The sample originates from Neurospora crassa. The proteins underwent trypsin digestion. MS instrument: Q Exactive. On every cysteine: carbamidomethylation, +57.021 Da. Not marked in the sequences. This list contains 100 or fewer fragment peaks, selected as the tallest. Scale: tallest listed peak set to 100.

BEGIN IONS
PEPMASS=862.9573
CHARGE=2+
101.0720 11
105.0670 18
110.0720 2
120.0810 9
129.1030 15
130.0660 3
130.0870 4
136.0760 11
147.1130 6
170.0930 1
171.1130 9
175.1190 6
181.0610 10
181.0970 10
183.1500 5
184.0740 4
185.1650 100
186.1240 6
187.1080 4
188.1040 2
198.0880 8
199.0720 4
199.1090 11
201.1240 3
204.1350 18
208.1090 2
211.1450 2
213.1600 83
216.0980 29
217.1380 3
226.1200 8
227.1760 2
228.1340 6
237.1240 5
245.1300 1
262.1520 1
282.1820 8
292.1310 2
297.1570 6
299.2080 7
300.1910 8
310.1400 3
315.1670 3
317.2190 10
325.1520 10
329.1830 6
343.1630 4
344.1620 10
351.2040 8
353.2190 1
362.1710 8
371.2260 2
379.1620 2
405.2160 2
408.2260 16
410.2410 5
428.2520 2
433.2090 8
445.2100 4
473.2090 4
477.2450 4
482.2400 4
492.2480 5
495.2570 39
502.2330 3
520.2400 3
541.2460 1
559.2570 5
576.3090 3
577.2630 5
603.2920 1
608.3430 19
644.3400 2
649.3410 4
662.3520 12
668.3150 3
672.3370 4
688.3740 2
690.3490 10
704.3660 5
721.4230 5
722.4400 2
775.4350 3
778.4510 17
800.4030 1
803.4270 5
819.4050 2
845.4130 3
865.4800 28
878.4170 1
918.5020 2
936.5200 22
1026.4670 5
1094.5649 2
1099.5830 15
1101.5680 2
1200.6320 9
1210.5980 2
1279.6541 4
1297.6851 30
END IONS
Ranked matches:
- LVSQPTYASGLISGFGK, probability 90%
Modifications: none | Theoretical neutral mass: 1723.9145 Da | Mass error: -8.4 ppm | Matched intensity: 76% | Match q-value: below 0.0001 | Source protein: Mitochondrial phosphate carrier protein (NCU05390, Q1K8S4) | Species: Neurospora crassa | Precursor neutral mass: 1723.900 Da | Residues the ladder does not order: L1-V2
Fragment annotation: 185.1650 [a2+], 213.1600 [b2+], 495.2570 [y5+], 1297.6851 [y13+], 216.0980 [int(SQ)], 865.4800 [y9+], 936.5200 [y10+], 608.3430 [y6+], 204.1350 [y2+], 778.4510 [y8+], 408.2260 [y4+], 1099.5830 [y11+], 129.1030 [y1-H2O+], 101.0720 [Q immonium], 136.0760 [Y immonium], 199.1090 [int(PT)], 344.1620 [int(PTY-H2O)], 181.0970 [int(PT-H2O)], 171.1130 [int(GL)], 120.0810 [F immonium], 1200.6320 [y12+], 282.1820 [b3-H2O+], 351.2040 [y3+], 433.2090 [int(PTYA)], 300.1910 [b3+], 198.0880 [int(SQ-H2O)], 226.1200 [int(QP)], 362.1710 [int(PTY)], 147.1130 [y1+], 186.1240 [y2-H2O+], 297.1570 [int(VSQ-H2O)], 329.1830 [int(ASGL)], 577.2630 [int(PTYASG)], 721.4230 [y7+], 704.3660 [y14-H2O++], 410.2410 [b4-H2O+], 187.1080 [y2-NH3+], 477.2450 [y5-H2O+], 649.3410 [y13++], 130.0870 [y1-NH3+], 201.1240 [int(IS)], 315.1670 [int(VSQ)], 520.2400 [int(PTYAS)], 292.1310 [int(SGF)], 379.1620 [int(YASG)], 227.1760 [int(LI)], 405.2160 [int(ISGF)], 428.2520 [b4+], 188.1040 [int(SQ-CO)], 918.5020 [y10-H2O+]